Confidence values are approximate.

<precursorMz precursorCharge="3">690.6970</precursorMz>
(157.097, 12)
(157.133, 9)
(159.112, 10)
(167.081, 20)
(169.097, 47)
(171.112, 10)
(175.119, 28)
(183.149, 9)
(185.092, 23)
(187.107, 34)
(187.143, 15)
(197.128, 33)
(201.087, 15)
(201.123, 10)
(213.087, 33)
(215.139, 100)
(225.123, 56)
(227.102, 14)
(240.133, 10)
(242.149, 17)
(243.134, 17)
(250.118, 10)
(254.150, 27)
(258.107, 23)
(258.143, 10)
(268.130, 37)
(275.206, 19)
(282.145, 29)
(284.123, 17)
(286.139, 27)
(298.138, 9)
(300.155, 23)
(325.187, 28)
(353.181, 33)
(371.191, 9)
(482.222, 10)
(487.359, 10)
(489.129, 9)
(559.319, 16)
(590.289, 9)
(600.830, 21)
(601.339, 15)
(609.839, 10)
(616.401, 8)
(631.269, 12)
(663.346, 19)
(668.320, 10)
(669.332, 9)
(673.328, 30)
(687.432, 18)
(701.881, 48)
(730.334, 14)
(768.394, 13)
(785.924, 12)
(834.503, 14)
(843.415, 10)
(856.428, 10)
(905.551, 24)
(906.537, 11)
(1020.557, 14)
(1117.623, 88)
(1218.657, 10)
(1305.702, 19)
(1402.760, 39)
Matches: {"ELGAEPAPSTPDAFAEVLKK": "almost certain, 99%"}
Mods: none | Precursor mass error: +0.5 ppm | Share of listed intensity explained: 72% | Bonds covered: 15 of 19 | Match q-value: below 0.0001 | Source protein: Extra-cytoplasmic solute receptor protein (bug, Q1LBP3) | Precursor neutral mass: 2069.069 Da
Peak annotations:
* 157.097 = internal-PS-CO
* 167.081 = internal-PS-H2O
* 169.097 = internal-PA
* 171.112 = internal-LG
* 185.092 = internal-PS
* 201.087 = internal-AE
* 213.087 = internal-PD
* 215.139 = a2
* 225.123 = b2-H2O
* 227.102 = internal-EP
* 242.149 = internal-LGA
* 243.134 = b2
* 258.107 = internal-GAE
* 268.130 = internal-PST-H2O
* 275.206 = y2
* 282.145 = b3-H2O
* 284.123 = internal-PDA
* 286.139 = internal-PST
* 298.138 = internal-AEP
* 300.155 = b3
* 353.181 = b4-H2O
* 371.191 = b4
* 482.222 = b5-H2O
* 487.359 = y4
* 559.319 = y10++
* 600.830 = y11-H2O++
* 609.839 = y11++
* 616.401 = y5
* 631.269 = internal-PDAFAE
* 668.320 = b7
* 687.432 = y6
* 701.881 = y13++
* 785.924 = y15++
* 834.503 = y7
* 905.551 = y8
* 1020.557 = y9
* 1117.623 = y10
* 1218.657 = y11
* 1305.702 = y12
* 1402.760 = y13

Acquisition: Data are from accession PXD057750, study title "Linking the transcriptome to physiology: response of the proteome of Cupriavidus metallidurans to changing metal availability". The sample was taken from Cupriavidus metallidurans CH34. The sample: medium: Tris-buffered mineral salt medium with sodium gluconate. The digesting enzyme was trypsin. Tandem mass spectra were obtained on Orbitrap Exploris 480 by means of HCD fragmentation.